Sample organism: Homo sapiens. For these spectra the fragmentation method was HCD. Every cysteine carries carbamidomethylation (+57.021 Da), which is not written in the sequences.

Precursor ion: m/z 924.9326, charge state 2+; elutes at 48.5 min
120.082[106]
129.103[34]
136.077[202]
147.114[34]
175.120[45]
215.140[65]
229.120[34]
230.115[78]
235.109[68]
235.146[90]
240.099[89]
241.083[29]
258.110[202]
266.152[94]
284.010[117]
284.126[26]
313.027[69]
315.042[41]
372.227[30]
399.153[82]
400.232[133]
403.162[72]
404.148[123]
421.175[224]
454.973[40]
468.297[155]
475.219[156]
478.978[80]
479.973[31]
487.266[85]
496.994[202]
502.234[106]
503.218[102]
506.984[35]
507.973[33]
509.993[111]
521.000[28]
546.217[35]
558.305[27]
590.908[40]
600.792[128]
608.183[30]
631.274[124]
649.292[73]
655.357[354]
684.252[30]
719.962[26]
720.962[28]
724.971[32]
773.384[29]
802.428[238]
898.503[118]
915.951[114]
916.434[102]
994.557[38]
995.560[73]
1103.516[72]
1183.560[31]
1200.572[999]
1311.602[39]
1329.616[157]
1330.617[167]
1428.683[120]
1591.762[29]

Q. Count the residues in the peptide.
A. The peptide is 16 residues long.

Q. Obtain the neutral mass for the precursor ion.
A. 1847.851 Da; that is (m/z − 1.00728) times 2.

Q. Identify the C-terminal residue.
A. R (arginine).

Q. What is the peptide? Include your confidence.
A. {"QEYVEPGEDFPASPQR": 0.99}

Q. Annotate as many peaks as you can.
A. y1+ at 175.120 | y3+ at 400.232 | y4+ at 487.266 | y5+ at 558.305 | y6+ at 655.357 | y7+ at 802.428 | y10+ at 1103.516 | y11+ at 1200.572 | y11++ at 600.792 | y12+ at 1329.616 | y13+ at 1428.683 | y14+ at 1591.762 | b2+ at 258.110 | b3+ at 421.175 | b5+ at 649.292 | y11-NH3+ at 1183.560 | y12-H2O+ at 1311.602 | b2-H2O+ at 240.099 | b2-NH3+ at 241.083 | b3-H2O+ at 403.162 | b3-NH3+ at 404.148 | b4-H2O+ at 502.234 | b4-NH3+ at 503.218 | b5-H2O+ at 631.274 | a2+ at 230.115 | internal VE at 229.120 | internal EPG at 284.126 | internal PGED at 399.153 | immonium F at 120.082 | immonium Y at 136.077 | y12+ isotope at 1330.617

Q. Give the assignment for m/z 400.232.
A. For m/z 400.232, the assignment is y3+: the last 3 residues (PQR), charge 1+.

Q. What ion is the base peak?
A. The peak at m/z 1200.572 is assigned to y11+, which represents the last 11 residues (PGEDFPASPQR), charge 1+.

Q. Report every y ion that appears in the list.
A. y1, y3, y4, y5, y6, y7, y10, y11, y12, y13 and y14.

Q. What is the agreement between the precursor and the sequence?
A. The m/z should be 924.9236 in theory, so the error is +9.8 ppm.